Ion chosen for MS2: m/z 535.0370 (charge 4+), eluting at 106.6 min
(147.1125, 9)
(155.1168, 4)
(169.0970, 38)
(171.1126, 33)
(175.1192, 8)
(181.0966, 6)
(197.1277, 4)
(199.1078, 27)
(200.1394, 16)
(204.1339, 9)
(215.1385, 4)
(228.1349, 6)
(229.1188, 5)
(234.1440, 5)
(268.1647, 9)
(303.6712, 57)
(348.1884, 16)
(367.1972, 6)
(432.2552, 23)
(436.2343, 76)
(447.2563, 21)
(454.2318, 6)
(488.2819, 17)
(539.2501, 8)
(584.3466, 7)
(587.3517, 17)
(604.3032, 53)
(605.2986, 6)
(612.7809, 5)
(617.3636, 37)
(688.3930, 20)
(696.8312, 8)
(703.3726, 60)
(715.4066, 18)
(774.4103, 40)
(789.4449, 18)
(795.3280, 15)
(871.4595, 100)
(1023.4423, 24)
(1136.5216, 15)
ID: SNDNHNIVELLVTAGIVNSK (confidence 0.99)
Mods: none
Elemental formula: C91H153N27O32
Monoisotopic mass: 2136.1175 Da
Share of listed intensity explained: 21%
From protein: Tyrosine--tRNA ligase (tyrS, Q8DS44)
Neutral mass: 2136.119 Da
Residues the ladder does not order: S1-I7, V8-E9, L11-V12, G15-I16
Peak labels: 147.1125 = y_1, 234.1440 = y_2, 348.1884 = y_3, 447.2563 = y_4, 617.3636 = y_6, 688.3930 = y_7, 789.4449 = y_8, 795.3280 = b_7, 1023.4423 = b_9, 1136.5216 = b_10

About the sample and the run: The sample material stems from Streptococcus mutans serotype C. The sample: material: cytoplasmic membrane; medium: Terleckyj defined medium; genotype: wild type. Peptides were produced with trypsin as the protease. The peptides were measured on Q Exactive HF.